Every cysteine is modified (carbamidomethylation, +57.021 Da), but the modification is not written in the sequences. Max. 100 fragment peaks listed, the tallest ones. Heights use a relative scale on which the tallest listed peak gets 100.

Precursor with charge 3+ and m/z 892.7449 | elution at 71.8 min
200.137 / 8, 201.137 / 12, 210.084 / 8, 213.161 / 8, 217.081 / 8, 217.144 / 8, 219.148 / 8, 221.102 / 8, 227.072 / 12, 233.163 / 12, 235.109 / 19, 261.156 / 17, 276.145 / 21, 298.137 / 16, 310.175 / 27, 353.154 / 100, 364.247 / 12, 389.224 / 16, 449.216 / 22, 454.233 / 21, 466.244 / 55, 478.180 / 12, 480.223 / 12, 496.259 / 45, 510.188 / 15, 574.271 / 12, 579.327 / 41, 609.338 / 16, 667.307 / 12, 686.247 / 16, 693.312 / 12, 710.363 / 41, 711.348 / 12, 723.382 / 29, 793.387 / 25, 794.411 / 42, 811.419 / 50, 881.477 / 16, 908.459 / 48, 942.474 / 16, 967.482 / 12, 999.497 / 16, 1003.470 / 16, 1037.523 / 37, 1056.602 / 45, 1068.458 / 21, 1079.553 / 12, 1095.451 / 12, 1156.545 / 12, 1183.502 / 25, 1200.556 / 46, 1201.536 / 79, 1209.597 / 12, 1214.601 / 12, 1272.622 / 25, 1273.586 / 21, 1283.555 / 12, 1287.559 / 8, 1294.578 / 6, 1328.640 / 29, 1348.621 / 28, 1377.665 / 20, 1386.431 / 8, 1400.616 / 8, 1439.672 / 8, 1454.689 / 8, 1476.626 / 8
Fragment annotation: y2+ = 310.175, b3+ = 353.154, b4-NH3+ = 449.216, b4+ = 466.244, y3+ = 496.259, b5+ = 579.327, y4+ = 609.338, b6+ = 710.363, y5+ = 723.382, b7-H2O+ = 793.387, y6+ = 794.411, b7+ = 811.419, y7+ = 908.459, y8+ = 1037.523, b11-H2O+ = 1183.502, y9+ = 1200.556, b11+ = 1201.536, y10+ = 1328.640, b12+ = 1348.621
Proposed peptides:
1. TNHIIMTMGSDFQYENANLWYK (0.99)
Mods: none; Monoisotopic mass: 2675.2148 Da; Explained intensity: 54%; Bond coverage: 15 of 21; Precursor neutral mass: 2675.213 Da

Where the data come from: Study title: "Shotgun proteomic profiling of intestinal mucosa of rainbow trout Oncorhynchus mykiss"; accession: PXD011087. The sample originates from Oncorhynchus mykiss. Sample conditions: material: posterior intestinal mucosa; treatment: Yersinia ruckeri biotype 2 (A7959-11) bath exposure; time: 3 days post exposure; extract: FASP tryptic digest. Protein cleavage by trypsin. MS instrument: TripleTOF 5600.